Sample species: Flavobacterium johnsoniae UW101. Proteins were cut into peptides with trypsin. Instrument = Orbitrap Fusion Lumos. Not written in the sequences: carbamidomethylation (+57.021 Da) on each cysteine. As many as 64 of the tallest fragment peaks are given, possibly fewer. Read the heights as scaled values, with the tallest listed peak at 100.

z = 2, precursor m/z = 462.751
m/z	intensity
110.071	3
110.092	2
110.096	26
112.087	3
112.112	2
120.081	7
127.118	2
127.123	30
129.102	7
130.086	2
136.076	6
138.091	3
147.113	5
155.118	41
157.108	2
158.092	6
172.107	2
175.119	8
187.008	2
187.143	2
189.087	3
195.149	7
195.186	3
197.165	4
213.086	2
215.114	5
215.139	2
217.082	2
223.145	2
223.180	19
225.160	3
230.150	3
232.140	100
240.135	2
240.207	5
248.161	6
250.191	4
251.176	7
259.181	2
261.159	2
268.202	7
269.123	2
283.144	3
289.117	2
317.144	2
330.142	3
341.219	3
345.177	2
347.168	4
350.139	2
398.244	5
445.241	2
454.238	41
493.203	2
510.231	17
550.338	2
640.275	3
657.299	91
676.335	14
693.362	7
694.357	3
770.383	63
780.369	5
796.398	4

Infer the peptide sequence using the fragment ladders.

The precursor m/z of 462.751 at charge 2+ translates to a neutral mass of 923.487 Da.

y ions in order from the C-terminus, measured from water plus a proton (19.018):
y1 175.119: +156.101 = R
y2 232.140: +57.021 = G
y3 347.168: +115.028 = D
y4 510.231: +163.063 = Y
y5 657.299: +147.068 = F
y6 770.383: +113.084 = L/I
Delta (MH+ - last y): 154.11 = K with the terminal +26.02

Starting from a proton (1.007), the b series reads from the N-terminus:
b1 155.118: +154.111 = K with the terminal +26.02
b2 268.202: +113.084 = L/I
b 693.362: +425.160 = a stretch of undetermined residues
From the last b ion to the whole peptide (MH+ - H2O): 213.12 = a gap that may be G + R, or N + V (this step gives no order)

The peptide in the match is [Delta:H(2)C(2)]-KLFYDGR, at 923.487 Da by calculation. The ladders do not distinguish L from I.

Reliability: probable
Fragment matches:
mz,ion
112.087,Imm-R-NH3
120.081,Imm-F
127.123,a(1)
136.076,Imm-Y
155.118,b(1)
157.108,y(1)-H2O
158.092,y(1)-NH3
175.119,y(1)
215.114,y(2)-NH3
232.140,y(2)
240.207,a(2)
250.191,b(2)-H2O
251.176,b(2)-NH3
261.159,internal-LF
268.202,b(2)
330.142,y(3)-NH3
347.168,y(3)
398.244,b(3)-NH3
454.238,parent-NH3²⁺
493.203,y(4)-NH3
510.231,y(4)
640.275,y(5)-NH3
657.299,y(5)
676.335,b(5)-NH3
693.362,b(5)
770.383,y(6)